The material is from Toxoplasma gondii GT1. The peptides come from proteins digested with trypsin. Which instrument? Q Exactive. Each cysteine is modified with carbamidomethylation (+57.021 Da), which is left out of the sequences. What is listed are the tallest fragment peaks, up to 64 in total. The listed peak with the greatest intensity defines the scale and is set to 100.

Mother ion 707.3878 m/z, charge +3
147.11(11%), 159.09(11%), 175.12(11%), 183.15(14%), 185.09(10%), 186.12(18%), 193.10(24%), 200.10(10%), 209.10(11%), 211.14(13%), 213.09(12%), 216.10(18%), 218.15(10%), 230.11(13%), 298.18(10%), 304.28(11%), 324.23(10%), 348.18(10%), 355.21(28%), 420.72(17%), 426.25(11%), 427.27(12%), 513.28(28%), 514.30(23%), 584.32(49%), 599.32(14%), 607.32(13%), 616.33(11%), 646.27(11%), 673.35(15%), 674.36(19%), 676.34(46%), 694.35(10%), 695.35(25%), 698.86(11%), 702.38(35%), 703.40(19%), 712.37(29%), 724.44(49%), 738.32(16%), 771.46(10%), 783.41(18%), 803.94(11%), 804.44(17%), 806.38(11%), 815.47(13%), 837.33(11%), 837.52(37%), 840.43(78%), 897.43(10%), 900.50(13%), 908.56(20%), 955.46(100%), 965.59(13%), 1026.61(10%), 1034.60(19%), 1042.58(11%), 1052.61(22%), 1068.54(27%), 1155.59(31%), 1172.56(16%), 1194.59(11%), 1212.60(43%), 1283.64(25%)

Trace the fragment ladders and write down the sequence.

Neutral mass 2119.142 Da (precursor m/z 707.3878, 3+).

The y series is read from the C-terminus and starts from water plus a proton (19.018):
y1 147.11: +128.09 = K
y2 218.15: +71.04 = A
y3 355.21: +137.06 = H
y4 426.25: +71.04 = A
y5 513.28: +87.03 = S
y6 584.32: +71.04 = A
y7 712.37: +128.05 = Q
y8 783.41: +71.04 = A
y9 840.43: +57.02 = G
y10 955.46: +115.03 = D
y11 1068.54: +113.08 = L/I
y12 1155.59: +87.05 = S
y13 1212.60: +57.01 = G
y14 1283.64: +71.04 = A
Beyond the last y ion, up to the whole peptide (MH+): 836.51 = a gap, left open

b series, reading in from the N-terminus, initial value a proton (1.007):
b2 186.12: +185.11 = possibly G + K
b? 427.27: +241.15 = possibly L/I + Q
b? 514.30: +87.03 = S
b? 724.44: +210.14 = possibly L/I + P
b? 837.52: +113.08 = L/I
b? 908.56: +71.04 = A
b? 965.59: +57.03 = G
b? 1052.61: +87.02 = S

That gives <185.11><241.15>S<210.14>LAGSLDGAQASAHAK; these steps do not settle the rest. Read L as L or I.

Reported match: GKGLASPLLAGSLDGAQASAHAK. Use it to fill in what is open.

185.11: GK, 185.116 by calculation
241.15: GLA, 241.143 by calculation
210.14: PL, 210.137 by calculation
Calculated mass 2119.139 Da; observed 2119.142 Da.

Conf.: 99%
Peak labels: 955.46 y10, 840.43 y9, 724.44 b8, 584.32 y6, 1212.60 y13, 837.52 b9, 1155.59 y12, 712.37 y7, 355.21 y3, 513.28 y5, 1068.54 y11, 1283.64 y14, 695.35 y7-NH3, 514.30 b6, 1052.61 b12, 908.56 b10, 1034.60 b12-H2O, 216.10 AGS internal, 186.12 b2, 783.41 y8, 420.72 y9++, 804.44 b18++, 183.15 PL-CO internal, 230.11 ASA internal, 211.14 PL internal, 965.59 b11, 427.27 b5, 698.86 y15++, 803.94 y17++, 426.25 y4, 209.10 AH internal, 147.11 y1, 1194.59 y13-H2O, 200.10 AQ internal, 185.09 SP internal, 298.18 SPL internal, 324.23 PLL internal, 348.18 y7-NH3++, 218.15 y2